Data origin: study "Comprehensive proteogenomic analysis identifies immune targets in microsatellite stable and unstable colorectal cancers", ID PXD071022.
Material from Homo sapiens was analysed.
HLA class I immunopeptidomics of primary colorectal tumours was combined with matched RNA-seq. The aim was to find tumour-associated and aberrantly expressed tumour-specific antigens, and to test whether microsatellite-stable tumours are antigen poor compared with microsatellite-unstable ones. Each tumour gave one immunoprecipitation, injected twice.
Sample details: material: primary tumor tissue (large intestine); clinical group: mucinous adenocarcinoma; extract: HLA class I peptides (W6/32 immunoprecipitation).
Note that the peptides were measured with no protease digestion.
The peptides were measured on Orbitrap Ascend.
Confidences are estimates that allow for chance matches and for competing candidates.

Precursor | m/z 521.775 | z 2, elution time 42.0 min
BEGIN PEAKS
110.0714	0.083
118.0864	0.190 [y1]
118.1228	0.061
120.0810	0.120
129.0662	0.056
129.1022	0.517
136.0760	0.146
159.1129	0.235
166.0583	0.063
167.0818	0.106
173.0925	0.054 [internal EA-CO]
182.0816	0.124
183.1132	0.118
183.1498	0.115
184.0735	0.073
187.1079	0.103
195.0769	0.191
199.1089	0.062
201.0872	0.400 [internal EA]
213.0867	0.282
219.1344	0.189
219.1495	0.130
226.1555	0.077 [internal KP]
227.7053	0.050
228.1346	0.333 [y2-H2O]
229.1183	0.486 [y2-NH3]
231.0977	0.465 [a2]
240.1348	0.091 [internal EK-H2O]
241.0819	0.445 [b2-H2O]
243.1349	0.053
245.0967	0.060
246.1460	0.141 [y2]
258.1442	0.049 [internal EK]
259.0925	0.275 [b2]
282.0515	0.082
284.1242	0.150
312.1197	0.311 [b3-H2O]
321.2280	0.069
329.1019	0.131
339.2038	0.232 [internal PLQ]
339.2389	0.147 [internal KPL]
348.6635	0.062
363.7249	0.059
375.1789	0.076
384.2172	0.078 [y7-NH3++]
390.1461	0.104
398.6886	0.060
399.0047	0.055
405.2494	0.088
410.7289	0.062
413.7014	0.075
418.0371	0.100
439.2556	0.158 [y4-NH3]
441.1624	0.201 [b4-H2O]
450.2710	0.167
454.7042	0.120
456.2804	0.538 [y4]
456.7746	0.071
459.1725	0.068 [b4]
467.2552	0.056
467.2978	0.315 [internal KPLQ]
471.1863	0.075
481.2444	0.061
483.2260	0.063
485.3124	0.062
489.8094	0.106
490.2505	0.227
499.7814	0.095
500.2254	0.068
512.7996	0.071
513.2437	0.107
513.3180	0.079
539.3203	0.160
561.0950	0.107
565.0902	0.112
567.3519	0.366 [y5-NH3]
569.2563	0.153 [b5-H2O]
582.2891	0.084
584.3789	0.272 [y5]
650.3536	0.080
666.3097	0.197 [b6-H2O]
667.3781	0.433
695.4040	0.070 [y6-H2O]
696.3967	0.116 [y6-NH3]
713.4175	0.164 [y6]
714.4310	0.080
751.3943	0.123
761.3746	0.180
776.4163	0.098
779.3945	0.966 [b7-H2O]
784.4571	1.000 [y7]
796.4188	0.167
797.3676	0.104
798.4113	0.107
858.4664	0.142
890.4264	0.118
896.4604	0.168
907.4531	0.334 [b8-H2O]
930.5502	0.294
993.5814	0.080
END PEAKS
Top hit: EEAEKPLQV
Confidence: firm
Other candidates: nothing close
PTMs: none
Chemical formula: C45H75N11O17
Monoisotopic mass: 1041.5342 Da
Intensity explained: 52%
Backbone bonds with an ion: 6 of 8
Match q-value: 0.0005
Protein: Myeloid differentiation primary response protein MyD88 (MYD88, Q99836)
Species: Homo sapiens
Order not fixed by the main ion series: P6-L7